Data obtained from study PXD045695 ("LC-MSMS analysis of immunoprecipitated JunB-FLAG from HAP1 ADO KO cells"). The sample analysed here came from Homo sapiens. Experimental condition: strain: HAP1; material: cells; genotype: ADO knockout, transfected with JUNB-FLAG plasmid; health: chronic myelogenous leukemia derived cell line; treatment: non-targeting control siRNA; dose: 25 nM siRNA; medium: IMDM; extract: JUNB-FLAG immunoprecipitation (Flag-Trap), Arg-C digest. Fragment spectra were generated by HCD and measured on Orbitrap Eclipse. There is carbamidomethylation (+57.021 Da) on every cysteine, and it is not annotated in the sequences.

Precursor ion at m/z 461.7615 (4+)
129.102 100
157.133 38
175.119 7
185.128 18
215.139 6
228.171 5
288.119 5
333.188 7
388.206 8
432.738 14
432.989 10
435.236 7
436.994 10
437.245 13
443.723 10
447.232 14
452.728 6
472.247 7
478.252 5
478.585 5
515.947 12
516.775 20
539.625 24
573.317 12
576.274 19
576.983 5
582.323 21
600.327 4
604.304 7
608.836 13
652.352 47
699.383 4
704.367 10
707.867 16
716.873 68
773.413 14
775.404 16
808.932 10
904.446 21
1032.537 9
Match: VKALESALKEAKENASR, probability 99%
Calculated monoisotopic mass: 1843.0163 Da
Matched intensity: 76%
Cleavages seen: 15 of 16
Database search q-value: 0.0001
Protein: Kinesin-1 heavy chain (KIF5B, P33176)
Location: 874-890
Order not shown by the fragments: A15-S16
Ion assignments:
* 175.12 = y1
* 333.19 = y3
* 447.23 = y4
* 576.27 = y5
* 704.37 = y6
* 775.40 = y7
* 388.21 = y7++
* 904.45 = y8
* 452.73 = y8++
* 1032.54 = y9
* 516.78 = y9++
* 573.32 = y10++
* 608.84 = y11++
* 652.35 = y12++
* 435.24 = y12+++
* 716.87 = y13++
* 478.25 = y13+++
* 773.41 = y14++
* 515.95 = y14+++
* 808.93 = y15++
* 539.63 = y15+++
* 582.32 = y16+++
* 436.99 = y16++++
* 228.17 = b2
* 443.72 = y8-H2O++
* 600.33 = y11-NH3++
* 707.87 = y13-H2O++
* 157.13 = internal AL-CO
* 185.13 = internal AL
* 288.12 = internal ESA
* 437.25 = y16++++ 13C
* 478.59 = y13+++ 13C